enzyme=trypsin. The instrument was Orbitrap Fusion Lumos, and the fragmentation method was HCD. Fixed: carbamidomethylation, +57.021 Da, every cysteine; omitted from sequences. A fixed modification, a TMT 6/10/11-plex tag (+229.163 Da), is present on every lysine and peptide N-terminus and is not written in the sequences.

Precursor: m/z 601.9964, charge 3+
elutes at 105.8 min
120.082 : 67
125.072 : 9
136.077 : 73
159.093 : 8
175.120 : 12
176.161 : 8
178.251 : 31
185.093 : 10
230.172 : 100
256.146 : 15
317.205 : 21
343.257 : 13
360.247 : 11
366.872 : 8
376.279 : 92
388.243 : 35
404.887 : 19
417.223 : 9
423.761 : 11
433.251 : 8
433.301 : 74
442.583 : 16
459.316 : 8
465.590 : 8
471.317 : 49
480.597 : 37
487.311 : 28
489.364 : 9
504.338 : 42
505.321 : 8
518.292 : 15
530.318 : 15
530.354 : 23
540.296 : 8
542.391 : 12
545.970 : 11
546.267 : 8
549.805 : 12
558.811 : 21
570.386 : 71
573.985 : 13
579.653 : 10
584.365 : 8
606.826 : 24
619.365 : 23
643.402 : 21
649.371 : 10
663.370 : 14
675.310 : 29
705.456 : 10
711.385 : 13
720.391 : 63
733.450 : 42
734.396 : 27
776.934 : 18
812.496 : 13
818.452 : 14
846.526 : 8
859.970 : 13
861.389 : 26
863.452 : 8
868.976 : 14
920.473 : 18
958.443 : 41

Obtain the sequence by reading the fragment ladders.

Precursor m/z 601.9964, charge 3+, neutral mass 1802.967 Da.

From the C-terminus, the y series, with water plus one proton (19.018) as its origin:
y1 175.120: +156.102 = R
y3 417.223: +242.103 = a gap, perhaps N + Q
y4 546.267: +129.044 = E
y5 675.310: +129.043 = E
y6 861.389: +186.079 = W
y7 958.443: +97.054 = P
From the last y ion up to MH+: 845.53 = a gap that this step does not resolve

Beginning at a proton (1.007), read the b ions from the N-terminus:
b1 343.257: +342.250 = L/I with the terminal +229.16
b2 471.317: +128.060 = Q
b3 570.386: +99.069 = V
b4 733.450: +163.064 = Y
b5 846.526: +113.076 = L/I

Putting the steps together: LQVYLPWEE[gap 242.103]R. This is not a full sequence. Each L may be isoleucine.

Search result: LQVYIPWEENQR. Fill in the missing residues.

242.103 Da is NQ, whose residues add up to 242.102.
Total: 1802.952 Da calculated, 1802.967 Da from the precursor.

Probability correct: 0.99
Peak labels: y1 (175.120) | y3 (417.223) | y4 (546.267) | y5 (675.310) | y6 (861.389) | y7 (958.443) | b1 (343.257) | b2 (471.317) | b3 (570.386) | b4 (733.450) | b5 (846.526) | a3 (542.391) | a4 (705.456) | immonium Y (136.077) | immonium W (159.093) | tag ion (230.172)